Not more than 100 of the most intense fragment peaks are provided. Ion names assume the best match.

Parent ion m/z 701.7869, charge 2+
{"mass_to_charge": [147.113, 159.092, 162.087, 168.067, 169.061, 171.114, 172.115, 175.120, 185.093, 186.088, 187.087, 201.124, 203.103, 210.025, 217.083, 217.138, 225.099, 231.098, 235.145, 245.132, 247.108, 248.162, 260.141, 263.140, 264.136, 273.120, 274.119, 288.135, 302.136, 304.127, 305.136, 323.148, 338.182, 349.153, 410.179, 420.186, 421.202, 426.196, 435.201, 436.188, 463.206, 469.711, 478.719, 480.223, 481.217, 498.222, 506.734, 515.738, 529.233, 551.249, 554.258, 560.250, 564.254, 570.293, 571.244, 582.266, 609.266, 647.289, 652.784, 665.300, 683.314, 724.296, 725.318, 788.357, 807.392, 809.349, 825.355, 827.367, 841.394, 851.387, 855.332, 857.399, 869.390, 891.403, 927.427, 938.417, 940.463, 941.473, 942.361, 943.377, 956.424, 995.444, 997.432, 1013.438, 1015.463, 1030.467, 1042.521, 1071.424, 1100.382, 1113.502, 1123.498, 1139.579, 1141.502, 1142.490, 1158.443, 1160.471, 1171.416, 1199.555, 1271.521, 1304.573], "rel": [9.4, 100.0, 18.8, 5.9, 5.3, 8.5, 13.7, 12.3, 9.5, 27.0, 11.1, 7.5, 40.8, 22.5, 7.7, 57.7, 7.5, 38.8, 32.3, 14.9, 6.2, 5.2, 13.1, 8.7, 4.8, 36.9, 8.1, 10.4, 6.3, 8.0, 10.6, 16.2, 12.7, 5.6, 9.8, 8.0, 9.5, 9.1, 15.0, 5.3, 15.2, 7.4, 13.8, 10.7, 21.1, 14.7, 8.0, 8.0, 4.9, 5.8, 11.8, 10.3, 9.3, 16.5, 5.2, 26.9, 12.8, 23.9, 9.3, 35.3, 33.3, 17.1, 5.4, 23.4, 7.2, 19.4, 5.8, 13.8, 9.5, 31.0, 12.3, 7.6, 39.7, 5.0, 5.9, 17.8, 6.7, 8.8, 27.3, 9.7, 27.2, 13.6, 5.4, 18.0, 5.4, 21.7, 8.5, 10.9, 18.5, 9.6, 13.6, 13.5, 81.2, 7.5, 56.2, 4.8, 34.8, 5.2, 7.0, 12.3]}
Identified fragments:
mz,ion
175.12,y1 +R
480.22,y4 +SSM
609.27,y5 +E
724.30,y6 +D
855.33,y7 +M
942.36,y8 +S
1071.42,y9 +E
1158.44,y10 +S
1271.52,y11 +L
245.13,b2 +ML
217.14,a2
Call: MLSESMDESSMR, 0.99
Formula: C53H91N15O23S3 | Precursor error: +1.3 ppm | Intensity explained: 15% | Order not shown by the fragments: S9-M11

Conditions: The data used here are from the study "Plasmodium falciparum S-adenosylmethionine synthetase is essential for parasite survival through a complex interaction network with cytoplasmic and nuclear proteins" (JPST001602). Sample details: organism: Plasmodium falciparum; strain: NF54; extract: streptavidin pull-down of biotinylated proteins; method: nanoLC-MS/MS Orbitrap Exploris 480 DDA positive mode. Digestion of the proteins employed trypsin. Fragmentation | HCD.